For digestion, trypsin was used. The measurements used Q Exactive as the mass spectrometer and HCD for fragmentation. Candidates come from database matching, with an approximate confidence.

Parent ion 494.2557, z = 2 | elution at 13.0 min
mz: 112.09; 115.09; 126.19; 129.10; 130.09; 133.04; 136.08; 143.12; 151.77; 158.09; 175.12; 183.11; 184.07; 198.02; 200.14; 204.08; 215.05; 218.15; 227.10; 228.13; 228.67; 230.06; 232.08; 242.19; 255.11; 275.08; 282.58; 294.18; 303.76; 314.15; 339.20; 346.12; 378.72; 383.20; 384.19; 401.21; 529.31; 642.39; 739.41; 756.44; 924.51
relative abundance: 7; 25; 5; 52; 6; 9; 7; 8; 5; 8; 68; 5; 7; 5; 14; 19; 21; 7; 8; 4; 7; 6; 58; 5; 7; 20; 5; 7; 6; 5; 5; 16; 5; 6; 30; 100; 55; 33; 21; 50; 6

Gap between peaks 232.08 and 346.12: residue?
Measured gap 114.04 versus residue mass 114.04: a match to asparagine (N).

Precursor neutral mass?
Evaluating 2 × (m/z − 1.00728) gives 986.497 Da.

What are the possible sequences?
#1 AC[Carbamidomethyl]NLKPER: 99%

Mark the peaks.
y3 (401.21), y1 (175.12), b2 (232.08), y4 (529.31), y6 (756.44), y5 (642.39), y3-NH3 (384.19), y6-NH3 (739.41), internal-C[Carbamidomethyl]N (275.08), a2 (204.08), b3 (346.12), internal-NL-CO (200.14), immonium C(cam) (133.04), internal-PE (227.10), y1-NH3 (158.09), immonium R-NH3 (112.09), y3-H2O (383.20), y6²⁺ (378.72), internal-LK (242.19), internal-NL (228.13)